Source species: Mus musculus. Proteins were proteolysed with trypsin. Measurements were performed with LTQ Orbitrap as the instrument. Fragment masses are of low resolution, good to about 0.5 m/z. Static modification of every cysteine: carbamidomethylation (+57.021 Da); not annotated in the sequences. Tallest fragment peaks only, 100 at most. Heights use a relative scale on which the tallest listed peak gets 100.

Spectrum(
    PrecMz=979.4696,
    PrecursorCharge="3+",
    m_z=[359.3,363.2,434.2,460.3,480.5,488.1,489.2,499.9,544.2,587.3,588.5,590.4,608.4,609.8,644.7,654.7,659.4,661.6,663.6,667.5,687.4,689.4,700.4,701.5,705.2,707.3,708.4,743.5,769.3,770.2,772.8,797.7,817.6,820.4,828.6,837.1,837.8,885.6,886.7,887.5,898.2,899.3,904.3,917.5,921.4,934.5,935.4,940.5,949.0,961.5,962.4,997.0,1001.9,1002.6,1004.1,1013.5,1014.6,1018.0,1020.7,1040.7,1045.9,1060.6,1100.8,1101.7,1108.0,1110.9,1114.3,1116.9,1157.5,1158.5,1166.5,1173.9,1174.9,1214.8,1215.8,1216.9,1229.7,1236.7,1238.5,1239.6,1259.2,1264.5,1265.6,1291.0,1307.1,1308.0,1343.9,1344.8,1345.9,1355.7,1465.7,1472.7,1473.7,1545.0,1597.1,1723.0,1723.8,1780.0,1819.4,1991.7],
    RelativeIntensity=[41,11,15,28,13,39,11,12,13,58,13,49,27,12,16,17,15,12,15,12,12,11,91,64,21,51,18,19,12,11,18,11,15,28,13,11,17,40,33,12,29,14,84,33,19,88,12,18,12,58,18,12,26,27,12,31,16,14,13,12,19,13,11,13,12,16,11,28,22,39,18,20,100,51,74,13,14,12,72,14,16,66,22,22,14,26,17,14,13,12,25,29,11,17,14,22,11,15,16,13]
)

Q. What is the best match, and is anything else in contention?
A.
1. LNPHKDNDGASDEAEEGGSQGKLVEALR (prob. 0.99)

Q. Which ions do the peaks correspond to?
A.
359.3  y3+
488.1  y4+
587.3  y5+
700.4  y6+
828.6  y7+
885.6  y8+
1013.5  y9+
1100.8  y10+
1157.5  y11+
1214.8  y12+
1343.9  y13+
1472.7  y14+
772.8  y15++
837.1  y16++
1001.9  y20++
1116.9  y22++
1173.9  y23++
1238.5  y24++
1307.1  y25++
590.4  b5+
705.2  b6+
934.5  b8+
1264.5  b12+
797.7  b15++
687.4  b6-H2O+
1166.5  b23-H2O++
489.2  y4+ isotope
935.4  b8+ isotope
1014.6  y9+ isotope
1265.6  b12+ isotope
1344.8  y13+ isotope
1473.7  y14+ isotope

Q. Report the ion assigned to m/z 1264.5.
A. The peak at m/z 1264.5 is b12+: the first 12 residues (LNPHKDNDGASD), charge 1+.

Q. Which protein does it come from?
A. Protein phosphatase 1B (Ppm1b, Q99NF7), residues 370 to 397.

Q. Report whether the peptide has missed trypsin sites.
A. Missed cleavage count: 2; located after K5 and K22.